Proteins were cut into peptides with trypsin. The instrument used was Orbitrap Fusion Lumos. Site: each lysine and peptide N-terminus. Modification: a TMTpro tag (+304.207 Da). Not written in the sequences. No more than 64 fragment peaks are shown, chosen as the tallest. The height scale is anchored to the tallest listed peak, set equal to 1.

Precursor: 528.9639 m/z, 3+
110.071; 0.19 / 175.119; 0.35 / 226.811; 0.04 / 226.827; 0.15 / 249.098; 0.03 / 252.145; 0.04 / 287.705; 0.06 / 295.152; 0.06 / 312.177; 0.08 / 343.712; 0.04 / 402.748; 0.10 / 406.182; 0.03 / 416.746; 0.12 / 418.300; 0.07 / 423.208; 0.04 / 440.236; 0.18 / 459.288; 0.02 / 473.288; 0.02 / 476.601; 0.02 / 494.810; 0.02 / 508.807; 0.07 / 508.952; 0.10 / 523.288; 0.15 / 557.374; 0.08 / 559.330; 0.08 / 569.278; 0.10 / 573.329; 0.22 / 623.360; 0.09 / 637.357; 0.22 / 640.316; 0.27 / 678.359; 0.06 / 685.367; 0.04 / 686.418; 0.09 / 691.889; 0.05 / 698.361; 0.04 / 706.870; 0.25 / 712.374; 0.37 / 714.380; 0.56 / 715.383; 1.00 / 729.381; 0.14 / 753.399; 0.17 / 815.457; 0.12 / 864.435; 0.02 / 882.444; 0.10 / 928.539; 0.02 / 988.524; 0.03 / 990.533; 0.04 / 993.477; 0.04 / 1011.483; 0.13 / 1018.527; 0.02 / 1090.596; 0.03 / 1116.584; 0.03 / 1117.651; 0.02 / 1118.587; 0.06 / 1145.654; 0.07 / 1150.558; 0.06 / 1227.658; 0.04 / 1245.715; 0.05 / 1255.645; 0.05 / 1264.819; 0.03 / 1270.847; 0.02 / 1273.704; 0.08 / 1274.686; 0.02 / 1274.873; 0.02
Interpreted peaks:
ion	m/z
y1	175.119
y2	312.177
y3	440.236
y4	569.278
y5	640.316
y6	753.399
y7	882.444
y8	1011.483
b1	418.300
b2²⁺	287.705
b4²⁺	416.746
b5²⁺	473.288
b6²⁺	508.807
b7	1145.654
b7²⁺	573.329
b8	1273.704
b8²⁺	637.357
y2-NH3	295.152
y3-NH3	423.208
y7-H2O	864.435
y8-H2O	993.477
y9-NH3	1150.558
b2-NH3	557.374
b3-NH3	686.418
b3-NH3²⁺	343.712
b4-NH3	815.457
b5-NH3	928.539
a7	1117.651
a8	1245.715
parent-NH3³⁺	523.288
immonium H	110.071
Likeliest peptide: LREEIAEQHR
Match confidence: 99%
Not ruled out: nothing close
Modifications: only the fixed ones
Monoisotopic mass: 1583.8704 Da
Error: -0.4 ppm
Explained intensity: 47%
Bonds covered: 9 of 9
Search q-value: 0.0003
Neutral mass: 1583.870 Da
Stretches of unproven order: none